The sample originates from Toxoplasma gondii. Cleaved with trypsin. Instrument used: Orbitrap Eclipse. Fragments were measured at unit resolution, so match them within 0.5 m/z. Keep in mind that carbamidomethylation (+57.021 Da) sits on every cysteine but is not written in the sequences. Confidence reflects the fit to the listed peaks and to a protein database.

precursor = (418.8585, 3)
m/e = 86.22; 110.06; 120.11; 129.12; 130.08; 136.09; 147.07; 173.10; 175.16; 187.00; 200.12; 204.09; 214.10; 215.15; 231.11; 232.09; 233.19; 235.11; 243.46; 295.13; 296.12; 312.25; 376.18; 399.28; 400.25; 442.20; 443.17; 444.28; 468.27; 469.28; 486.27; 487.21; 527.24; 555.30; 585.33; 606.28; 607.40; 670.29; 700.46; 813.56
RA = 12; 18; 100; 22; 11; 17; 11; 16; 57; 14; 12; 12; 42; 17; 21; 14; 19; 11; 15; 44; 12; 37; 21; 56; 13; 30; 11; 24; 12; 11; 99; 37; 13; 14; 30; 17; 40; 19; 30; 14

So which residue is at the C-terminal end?
That is arginine (R).

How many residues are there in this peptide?
10 amino acid residues.

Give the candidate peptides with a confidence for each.
FM[+15.9949]M[+15.9949]LDVSSHR
Est. probability: 99%
Other candidates: none close

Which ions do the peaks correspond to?
86.22 -> imm. L/I | 110.06 -> imm. H | 120.11 -> imm. F | 175.16 -> y1 | 200.12 -> y3 2+ | 295.13 -> b2 | 312.25 -> y2 | 376.18 -> b6-H2O 2+ | 399.28 -> y3 | 400.25 -> y3 M+1 | 442.20 -> b3 | 443.17 -> b3 M+1 | 468.27 -> y4-H2O | 486.27 -> y4 | 487.21 -> y4 M+1 | 527.24 -> a4 | 555.30 -> b4 | 585.33 -> y5 | 670.29 -> b5 | 700.46 -> y6 | 813.56 -> y7

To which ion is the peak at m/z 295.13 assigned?
The annotation at m/z 295.13 is b2, which stands for the first 2 residues (FM), charge 1+.

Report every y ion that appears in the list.
y1, y2, y3, y4, y5, y6 and y7.